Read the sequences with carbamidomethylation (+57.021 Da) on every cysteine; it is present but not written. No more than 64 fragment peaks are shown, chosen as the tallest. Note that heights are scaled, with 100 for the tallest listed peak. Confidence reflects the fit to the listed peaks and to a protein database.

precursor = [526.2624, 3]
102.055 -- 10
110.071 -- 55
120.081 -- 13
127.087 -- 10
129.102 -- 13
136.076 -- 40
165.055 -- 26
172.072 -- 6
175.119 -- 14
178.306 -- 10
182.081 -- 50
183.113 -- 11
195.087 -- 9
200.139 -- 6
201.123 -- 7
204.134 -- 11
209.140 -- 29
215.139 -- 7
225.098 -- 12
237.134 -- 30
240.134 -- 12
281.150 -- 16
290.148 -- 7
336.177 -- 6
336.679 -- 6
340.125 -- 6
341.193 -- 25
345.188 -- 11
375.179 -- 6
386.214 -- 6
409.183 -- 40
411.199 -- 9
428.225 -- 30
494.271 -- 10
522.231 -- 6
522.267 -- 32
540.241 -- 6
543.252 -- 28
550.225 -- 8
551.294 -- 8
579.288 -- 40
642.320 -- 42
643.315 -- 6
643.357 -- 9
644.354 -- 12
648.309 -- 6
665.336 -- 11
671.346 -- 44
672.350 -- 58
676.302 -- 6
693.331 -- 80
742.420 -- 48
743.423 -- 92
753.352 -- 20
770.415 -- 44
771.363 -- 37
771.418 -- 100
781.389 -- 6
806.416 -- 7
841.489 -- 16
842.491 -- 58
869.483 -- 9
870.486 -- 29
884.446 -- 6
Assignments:
204.13 y2
341.19 y3
428.23 y4
543.25 y5
642.32 y6
771.36 y7
884.45 y8
237.13 b2
409.18 b4
522.27 b5
579.29 b6
290.15 b6(2+)
693.33 b7
806.42 b8
129.10 y1-H2O
411.20 y4-NH3
753.35 y7-H2O
676.30 b7-NH3
209.14 a2
494.27 a5
551.29 a6
665.34 a7
340.13 internal DSH
102.06 Imm-E
110.07 Imm-H
Sequence: HVGDLGNIEVDSHGK - very high, 99%
Mods: none
Share of listed intensity explained: 41%
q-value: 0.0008
Species: Scylla paramamosain

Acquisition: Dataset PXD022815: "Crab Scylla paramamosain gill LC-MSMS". The sample derives from Scylla paramamosain. Enzymatic digestion was performed using trypsin. These are HCD spectra acquired on Orbitrap Fusion Lumos.